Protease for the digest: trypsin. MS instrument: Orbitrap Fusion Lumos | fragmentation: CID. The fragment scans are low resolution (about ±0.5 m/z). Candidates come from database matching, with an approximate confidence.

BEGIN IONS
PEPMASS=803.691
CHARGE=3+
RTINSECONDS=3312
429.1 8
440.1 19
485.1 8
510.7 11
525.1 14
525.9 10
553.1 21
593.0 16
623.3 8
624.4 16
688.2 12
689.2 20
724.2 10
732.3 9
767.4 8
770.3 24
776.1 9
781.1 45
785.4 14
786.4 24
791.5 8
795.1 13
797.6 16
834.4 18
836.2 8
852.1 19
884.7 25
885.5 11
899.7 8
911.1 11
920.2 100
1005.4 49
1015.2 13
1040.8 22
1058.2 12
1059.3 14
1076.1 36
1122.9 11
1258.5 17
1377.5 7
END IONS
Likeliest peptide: QEAAGIAPHYINEYAGMSDDEK
Estimated confidence: very high, 99%
Lower-ranked matches: none found
Modifications: none
Calculated monoisotopic mass: 2408.0591 Da
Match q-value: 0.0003
Measured neutral mass: 2408.051 Da
Order taken from the database: Q1-E2, G5-I6, Y10-E13, S18-K22
Assignments: y16^2+ at 920.2 | y18^2+ at 1005.4 | y7 at 781.1 | y20^2+ at 1076.1 | y15^2+ at 884.7 | b14-H2O^2+ at 770.3 | y19^2+ at 1040.8 | b6-NH3 at 553.1 | b5-NH3 at 440.1 | y8 at 852.1 | b16-H2O^2+ at 834.4 | precursor-H2O^3+ at 797.6 | b12-H2O^2+ at 624.4 | y5 at 593.0 | y9 at 1015.2 | b20-H2O^2+ at 1058.2 | b21-H2O^2+ at 1122.9 | y6 at 724.2 | b17-H2O^2+ at 899.7 | y14^2+ at 836.2 | b7-H2O at 623.3 | y13^2+ at 767.4 | b13-NH3 at 1377.5